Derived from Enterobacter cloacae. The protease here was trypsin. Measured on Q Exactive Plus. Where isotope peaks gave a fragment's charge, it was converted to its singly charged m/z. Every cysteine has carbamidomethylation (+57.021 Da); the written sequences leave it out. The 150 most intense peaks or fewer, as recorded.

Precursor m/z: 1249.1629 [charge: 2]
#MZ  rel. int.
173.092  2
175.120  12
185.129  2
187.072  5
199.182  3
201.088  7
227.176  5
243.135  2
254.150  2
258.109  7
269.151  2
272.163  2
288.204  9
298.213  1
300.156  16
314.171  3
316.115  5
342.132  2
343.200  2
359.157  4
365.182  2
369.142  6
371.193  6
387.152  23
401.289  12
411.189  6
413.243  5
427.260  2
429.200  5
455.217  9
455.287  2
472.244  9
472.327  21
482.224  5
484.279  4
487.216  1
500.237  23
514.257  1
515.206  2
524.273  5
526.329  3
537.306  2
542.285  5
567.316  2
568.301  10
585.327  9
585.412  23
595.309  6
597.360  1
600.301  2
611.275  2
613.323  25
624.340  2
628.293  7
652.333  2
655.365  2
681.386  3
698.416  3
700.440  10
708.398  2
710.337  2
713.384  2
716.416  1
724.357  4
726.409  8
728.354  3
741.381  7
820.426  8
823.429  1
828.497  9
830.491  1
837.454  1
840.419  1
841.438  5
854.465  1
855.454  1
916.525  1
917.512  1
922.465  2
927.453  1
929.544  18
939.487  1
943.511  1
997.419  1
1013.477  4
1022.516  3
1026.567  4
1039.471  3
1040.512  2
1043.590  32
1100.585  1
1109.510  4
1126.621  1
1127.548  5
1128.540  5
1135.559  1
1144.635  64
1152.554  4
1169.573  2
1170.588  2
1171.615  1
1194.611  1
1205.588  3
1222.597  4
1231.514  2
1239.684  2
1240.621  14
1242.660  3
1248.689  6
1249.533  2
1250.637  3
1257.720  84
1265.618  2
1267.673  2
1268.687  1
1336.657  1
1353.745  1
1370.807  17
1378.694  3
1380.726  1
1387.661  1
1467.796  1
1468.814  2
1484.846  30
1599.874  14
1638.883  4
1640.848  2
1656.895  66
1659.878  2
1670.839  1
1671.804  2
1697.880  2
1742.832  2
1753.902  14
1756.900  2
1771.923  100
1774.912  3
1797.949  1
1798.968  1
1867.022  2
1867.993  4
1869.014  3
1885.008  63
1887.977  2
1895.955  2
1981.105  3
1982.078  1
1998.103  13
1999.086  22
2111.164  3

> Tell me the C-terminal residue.
The residue is arginine (R).

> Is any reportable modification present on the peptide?
No reportable modification.

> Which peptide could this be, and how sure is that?
AEGEILLDGDNILTNTQDIALLR
Probability: 0.99

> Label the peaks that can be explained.
173.092 (a2), 175.120 (y1), 185.129 (int IA), 187.072 (int EG), 199.182 (int IL-CO), 201.088 (b2), 227.176 (int IL), 243.135 (int EI), 258.109 (b3), 288.204 (y2), 298.213 (int IAL), 300.156 (int GEI), 316.115 (int EGE), 359.157 (a4), 369.142 (b4-H2O), 387.152 (b4), 401.289 (y3), 413.243 (int GEIL), 429.200 (int EGEI), 455.287 (int ILLD), 472.244 (a5), 472.327 (y4), 482.224 (b5-H2O), 500.237 (b5), 585.327 (a6), 585.412 (y5), 595.309 (b6-H2O), 613.323 (b6), 698.416 (a7), 700.440 (y6), 708.398 (b7-H2O), 726.409 (b7), 823.429 (b8-H2O), 828.497 (y7), 841.438 (b8), 929.544 (y8), 1013.477 (b10), 1026.567 (y9-NH3), 1043.590 (y9), 1109.510 (b11-H2O), 1126.621 (y10-H2O), 1144.635 (y10), 1222.597 (b12-H2O), 1240.621 (b12), 1257.720 (y11), 1336.657 (b13-NH3), 1370.807 (y12), 1484.846 (y13), 1599.874 (y14), 1638.883 (y15-H2O), 1656.895 (y15), 1753.902 (y16-H2O), 1771.923 (y16), 1867.993 (y17-NH3), 1885.008 (y17), 1998.103 (y18), 2111.164 (y19)

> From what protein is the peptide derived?
Phosphate ABC transporter ATP-binding protein PstB (pstB, A0A7H8UBE4), residues 68 to 90.